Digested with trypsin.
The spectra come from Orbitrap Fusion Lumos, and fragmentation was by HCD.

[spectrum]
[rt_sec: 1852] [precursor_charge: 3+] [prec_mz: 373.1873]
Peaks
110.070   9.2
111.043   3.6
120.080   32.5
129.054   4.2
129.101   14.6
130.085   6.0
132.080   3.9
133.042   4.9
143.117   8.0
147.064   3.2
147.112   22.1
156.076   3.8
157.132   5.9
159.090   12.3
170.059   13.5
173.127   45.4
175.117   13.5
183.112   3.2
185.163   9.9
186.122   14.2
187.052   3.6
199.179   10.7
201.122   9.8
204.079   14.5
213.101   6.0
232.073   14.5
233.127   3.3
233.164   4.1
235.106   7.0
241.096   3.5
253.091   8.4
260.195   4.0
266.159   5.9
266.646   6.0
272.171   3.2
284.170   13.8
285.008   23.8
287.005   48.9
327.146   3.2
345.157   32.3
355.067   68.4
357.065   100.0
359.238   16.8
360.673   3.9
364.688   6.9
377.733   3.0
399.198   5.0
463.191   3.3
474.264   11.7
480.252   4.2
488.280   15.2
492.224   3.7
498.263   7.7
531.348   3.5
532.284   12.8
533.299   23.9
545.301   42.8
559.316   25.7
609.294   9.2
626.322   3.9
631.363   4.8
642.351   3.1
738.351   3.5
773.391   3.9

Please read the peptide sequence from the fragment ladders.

The neutral mass of the precursor (m/z 373.1873, 3+) is 1116.540 Da.

y series read C-terminus first; origin at water plus a proton (19.018):
y1 147.112: +128.094 = K
y2 284.170: +137.058 = H
y3 399.198: +115.028 = D
y4 498.263: +99.065 = V
y5 626.322: +128.059 = Q
y6 773.391: +147.069 = F
MH+ exceeds the last y ion by 344.16, corresponding to an unread stretch

b series, N-terminal end first, starting from the mass of a proton (1.007):
b2 232.073: +231.066 = a gap (could be A + C(+57.02), in either order)
b3 345.157: +113.084 = L/I
b4 492.224: +147.067 = F

These singly charged ions give only part of the sequence: <231.066>LFQVDHK. L stands for leucine or isoleucine, which have the same mass.

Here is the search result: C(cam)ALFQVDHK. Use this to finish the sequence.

231.066 = C(cam)A (calculated 231.068)
Peptide mass: 1116.539 Da (calculated).

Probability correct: 99%
Peak assignments: immonium F = 120.080, b3 = 345.157, y1 = 147.112, y1-H2O = 129.101, b2 = 232.073, a2 = 204.079, y2 = 284.170, y5-NH3 = 609.294, immonium H = 110.070, y4 = 498.263, y1-NH3 = 130.085, y2-H2O = 266.159, y3 = 399.198, a1 = 133.042, y4-H2O = 480.252, y6 = 773.391, y5 = 626.322, b4 = 492.224, b3-H2O = 327.146